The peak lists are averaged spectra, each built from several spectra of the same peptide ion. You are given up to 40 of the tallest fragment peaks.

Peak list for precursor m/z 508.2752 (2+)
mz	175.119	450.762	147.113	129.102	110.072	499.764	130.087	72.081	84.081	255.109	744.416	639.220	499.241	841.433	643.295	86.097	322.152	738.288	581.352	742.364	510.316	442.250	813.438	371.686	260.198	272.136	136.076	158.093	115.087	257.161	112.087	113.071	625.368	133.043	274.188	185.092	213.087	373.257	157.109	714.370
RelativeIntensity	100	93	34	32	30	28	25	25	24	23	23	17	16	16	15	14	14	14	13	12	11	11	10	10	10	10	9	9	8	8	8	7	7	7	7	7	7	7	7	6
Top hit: DRYAHVVR
ID confidence: very strong
Alternative assignments: none close
Modifications: none
Calculated mass: 1014.5359 Da
Residues whose order the peaks leave open: none
Fragment assignments:
72.081 → imm. V
110.072 → imm. H
112.087 → imm. R-NH3
136.076 → imm. Y
157.109 → y1-H2O
158.093 → y1-NH3
175.119 → y1
255.109 → b2-NH3
257.161 → y2-NH3
272.136 → b2
274.188 → y2
322.152 → b5 2+
371.686 → b6 2+
373.257 → y3
442.250 → y7-NH3 2+
450.762 → y7 2+
499.764 → precursor-NH3 2+
510.316 → y4
581.352 → y5
643.295 → b5
714.370 → a6
742.364 → b6
744.416 → y6
813.438 → a7
841.433 → b7

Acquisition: Organism of origin: Escherichia coli. MS/MS fragmentation: HCD.